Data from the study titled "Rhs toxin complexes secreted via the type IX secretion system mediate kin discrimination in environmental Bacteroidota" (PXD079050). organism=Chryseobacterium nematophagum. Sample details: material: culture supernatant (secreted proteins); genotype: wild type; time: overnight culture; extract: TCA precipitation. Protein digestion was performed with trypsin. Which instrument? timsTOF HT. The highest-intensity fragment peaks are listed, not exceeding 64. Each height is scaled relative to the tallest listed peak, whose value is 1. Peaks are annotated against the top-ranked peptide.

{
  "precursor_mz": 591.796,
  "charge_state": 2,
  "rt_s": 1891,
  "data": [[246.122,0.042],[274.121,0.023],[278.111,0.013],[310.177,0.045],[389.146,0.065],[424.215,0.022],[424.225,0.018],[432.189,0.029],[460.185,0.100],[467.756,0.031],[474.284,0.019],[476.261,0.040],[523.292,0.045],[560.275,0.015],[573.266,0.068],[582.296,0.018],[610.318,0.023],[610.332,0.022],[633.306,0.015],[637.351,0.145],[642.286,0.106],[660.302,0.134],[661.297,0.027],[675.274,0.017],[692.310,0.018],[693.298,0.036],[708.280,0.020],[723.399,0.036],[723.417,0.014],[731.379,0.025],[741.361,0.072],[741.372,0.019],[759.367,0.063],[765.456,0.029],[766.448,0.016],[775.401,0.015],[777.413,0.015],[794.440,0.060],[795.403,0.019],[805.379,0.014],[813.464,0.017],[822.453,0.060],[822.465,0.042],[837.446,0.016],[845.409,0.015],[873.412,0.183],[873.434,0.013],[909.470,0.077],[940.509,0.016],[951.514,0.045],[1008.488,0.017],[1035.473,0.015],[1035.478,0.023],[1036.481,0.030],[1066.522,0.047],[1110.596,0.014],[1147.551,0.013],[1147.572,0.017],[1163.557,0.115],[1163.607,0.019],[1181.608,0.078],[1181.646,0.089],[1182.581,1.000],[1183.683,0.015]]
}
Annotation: y2 +YK = 310.177, y3 +N = 424.215, y4 +V = 523.292, y5 +S = 610.318, y6 +L = 723.399, y7 +A = 794.440, b3 +QYD[Dehydrated] = 389.146, b4 +A = 460.185, b5 +L = 573.266, b6 +S = 660.302, b7 +V = 759.367, b8 +N = 873.412, b9 +Y = 1036.481, y7-NH3 = 777.413, y8-H2O = 873.434, b2-H2O = 274.121, b6-H2O = 642.286, b7-H2O = 741.361, a4 = 432.189, precursor = 1182.581
Leading candidate: QYD[Dehydrated]ALSVNYK (prob. 0.35)
Precursor neutral mass: 1181.577 Da